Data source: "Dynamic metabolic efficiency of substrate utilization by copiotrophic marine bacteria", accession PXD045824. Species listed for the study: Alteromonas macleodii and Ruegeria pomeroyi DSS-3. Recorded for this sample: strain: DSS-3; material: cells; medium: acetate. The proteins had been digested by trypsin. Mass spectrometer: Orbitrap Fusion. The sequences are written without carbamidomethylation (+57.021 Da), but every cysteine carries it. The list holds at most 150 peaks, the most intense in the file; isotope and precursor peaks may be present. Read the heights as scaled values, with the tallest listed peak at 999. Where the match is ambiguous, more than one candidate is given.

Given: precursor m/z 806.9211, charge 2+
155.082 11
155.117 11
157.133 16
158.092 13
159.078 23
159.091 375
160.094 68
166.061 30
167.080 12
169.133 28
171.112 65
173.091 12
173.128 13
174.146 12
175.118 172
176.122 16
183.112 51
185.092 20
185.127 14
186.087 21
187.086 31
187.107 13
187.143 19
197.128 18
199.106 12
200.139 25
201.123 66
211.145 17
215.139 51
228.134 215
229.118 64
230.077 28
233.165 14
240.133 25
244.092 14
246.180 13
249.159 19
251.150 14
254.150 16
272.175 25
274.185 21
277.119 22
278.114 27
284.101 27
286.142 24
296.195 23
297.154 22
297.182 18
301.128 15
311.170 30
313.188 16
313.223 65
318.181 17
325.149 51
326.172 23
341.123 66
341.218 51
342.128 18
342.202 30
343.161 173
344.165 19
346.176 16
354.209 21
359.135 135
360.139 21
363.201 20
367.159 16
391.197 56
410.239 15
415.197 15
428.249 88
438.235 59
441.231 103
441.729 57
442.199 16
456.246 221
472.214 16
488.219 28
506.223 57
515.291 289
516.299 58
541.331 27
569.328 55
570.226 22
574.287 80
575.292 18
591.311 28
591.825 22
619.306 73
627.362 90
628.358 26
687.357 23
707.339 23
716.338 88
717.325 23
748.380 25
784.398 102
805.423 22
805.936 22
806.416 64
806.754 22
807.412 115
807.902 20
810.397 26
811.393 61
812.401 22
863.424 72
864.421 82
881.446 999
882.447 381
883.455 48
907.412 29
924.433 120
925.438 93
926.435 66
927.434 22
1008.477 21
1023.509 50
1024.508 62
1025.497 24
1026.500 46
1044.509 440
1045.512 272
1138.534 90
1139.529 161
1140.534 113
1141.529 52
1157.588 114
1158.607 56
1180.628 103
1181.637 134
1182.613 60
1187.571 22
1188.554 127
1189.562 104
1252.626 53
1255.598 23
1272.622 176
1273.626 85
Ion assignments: [(175.118, "y1 +R"), (274.185, "y2 +V"), (515.291, "y5 +SGP"), (784.398, "y8 +PGD"), (881.446, "y9 +P"), (441.231, "y9^2"), (1044.509, "y10 +Y"), (1157.588, "y11 +I"), (1272.622, "y12 +D"), (228.134, "b3 +GGI"), (341.218, "b4 +I"), (456.246, "b5 +D"), (569.328, "b6 +I"), (158.092, "y1-NH3"), (354.209, "y3-NH3"), (864.421, "y9-NH3"), (1026.500, "y10-H2O"), (1255.598, "y12-NH3"), (438.235, "b5-H2O"), (200.139, "a3"), (313.223, "a4"), (428.249, "a5"), (541.331, "a6"), (155.082, "int. PG"), (169.133, "int. PV-CO"), (171.112, "int. GI"), (197.128, "int. PV"), (201.123, "int. ID-CO"), (229.118, "int. ID"), (254.150, "int. GPV"), (342.202, "int. IID"), (367.159, "int. PPGD"), (415.197, "int. YPPG"), (176.122, "y1+i"), (441.729, "y9^2+i"), (516.299, "y5+i"), (882.447, "y9+i"), (883.455, "y9+2i"), (1045.512, "y10+i"), (1273.626, "y12+i")]
Potential peptides:
#1 GGIIDIYPPGDSGPVR: almost certain, 99%
Elemental formula: C72H113N19O23
Calculated monoisotopic mass: 1611.8257 Da
Mass error: +1.2 ppm
Share of listed intensity explained: 51%
Bonds covered: 9 of 15
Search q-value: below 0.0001
Neutral mass: 1611.828 Da
Stretches of unproven order: G1-I3, P9-D11, S12-P14
Probable co-eluting peptide: GDWIDVNGQMGYVR, charge 2, m/z 805.37; its peaks: b3 359.135, y7 810.397, y8 924.433, y9 1023.509, y10 1138.534